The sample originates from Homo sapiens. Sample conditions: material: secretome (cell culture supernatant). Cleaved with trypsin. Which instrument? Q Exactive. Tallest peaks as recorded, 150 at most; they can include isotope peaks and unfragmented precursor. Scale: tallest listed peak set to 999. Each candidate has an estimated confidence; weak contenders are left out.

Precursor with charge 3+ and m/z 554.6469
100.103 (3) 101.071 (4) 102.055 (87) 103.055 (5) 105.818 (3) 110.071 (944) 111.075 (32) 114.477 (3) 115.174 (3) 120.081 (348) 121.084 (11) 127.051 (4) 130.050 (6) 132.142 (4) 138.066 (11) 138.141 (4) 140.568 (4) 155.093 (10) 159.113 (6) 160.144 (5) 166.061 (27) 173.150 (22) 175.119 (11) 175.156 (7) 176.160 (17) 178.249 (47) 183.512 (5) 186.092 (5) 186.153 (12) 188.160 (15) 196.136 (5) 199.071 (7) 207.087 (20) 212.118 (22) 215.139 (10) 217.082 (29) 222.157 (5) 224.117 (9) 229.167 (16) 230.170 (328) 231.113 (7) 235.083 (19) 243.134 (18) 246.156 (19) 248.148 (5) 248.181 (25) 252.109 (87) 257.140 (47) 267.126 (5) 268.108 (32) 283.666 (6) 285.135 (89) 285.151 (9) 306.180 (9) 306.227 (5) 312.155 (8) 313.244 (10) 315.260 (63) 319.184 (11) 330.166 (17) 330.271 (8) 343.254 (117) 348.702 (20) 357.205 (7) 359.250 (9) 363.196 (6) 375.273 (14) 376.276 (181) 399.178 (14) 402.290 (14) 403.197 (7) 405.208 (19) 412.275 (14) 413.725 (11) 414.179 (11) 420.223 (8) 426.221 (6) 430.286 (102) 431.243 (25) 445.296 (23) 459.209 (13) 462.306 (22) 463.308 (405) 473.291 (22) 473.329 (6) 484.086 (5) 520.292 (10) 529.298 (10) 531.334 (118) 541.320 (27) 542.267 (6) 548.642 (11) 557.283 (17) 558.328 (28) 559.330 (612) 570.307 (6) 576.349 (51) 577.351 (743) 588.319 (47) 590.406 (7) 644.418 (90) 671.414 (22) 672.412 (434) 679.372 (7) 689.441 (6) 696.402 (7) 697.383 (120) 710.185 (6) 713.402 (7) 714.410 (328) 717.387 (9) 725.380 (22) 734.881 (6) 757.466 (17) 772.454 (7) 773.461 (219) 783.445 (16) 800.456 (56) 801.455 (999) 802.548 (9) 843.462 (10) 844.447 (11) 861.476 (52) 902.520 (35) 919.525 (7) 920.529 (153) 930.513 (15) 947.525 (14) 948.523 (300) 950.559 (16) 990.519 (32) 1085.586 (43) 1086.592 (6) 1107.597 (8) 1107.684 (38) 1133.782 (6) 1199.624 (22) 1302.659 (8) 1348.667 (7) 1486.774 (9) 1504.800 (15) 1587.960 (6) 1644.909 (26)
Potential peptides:
1. [TMT6plex]-LSELEFHNSK[TMT6plex] (confident)
Elemental formula: C69[13C]8H122N16[15N]2O22; Precursor error: -0.1 ppm; Species: Homo sapiens; Order taken from the database: none
Fragment matches: immonium E (102.055), immonium H (110.071), immonium H isotope (111.075), immonium F (120.081), immonium F isotope (121.084), internal SE-H2O (199.071), internal EL-CO (215.139), internal SE (217.082), tag ion (230.170), internal EL (243.134), internal HN (252.109), internal FH-CO (257.140), internal FH (285.135), internal SEL-H2O (312.155), a1 (315.260), internal SEL (330.166), b1 (343.254), y4-H2O 2+ (348.702), y1-NH3 (359.250), y1 (376.276), internal FHN (399.178), a2 (402.290), b2-H2O (412.275), internal EFH (414.179), b2 (430.286), y5 2+ (431.243), y2-H2O (445.296), internal SELE (459.209), y2 (463.308), a3 (531.334), b3-H2O (541.320), p-H2O 3+ (548.642), b3 (559.330), y3 (577.351), a4 (644.418), b4 (672.412), y4-H2O (696.402), y4-NH3 (697.383), y4 (714.410), a5 (773.461), b5-H2O (783.445), b5 (801.455), y5-H2O (843.462), y5-NH3 (844.447), y5 (861.476), a6 (920.529), b6-H2O (930.513), b6 (948.523), y6 (990.519), b7 (1085.586), b7 isotope (1086.592), b8 (1199.624), y9-NH3 (1302.659)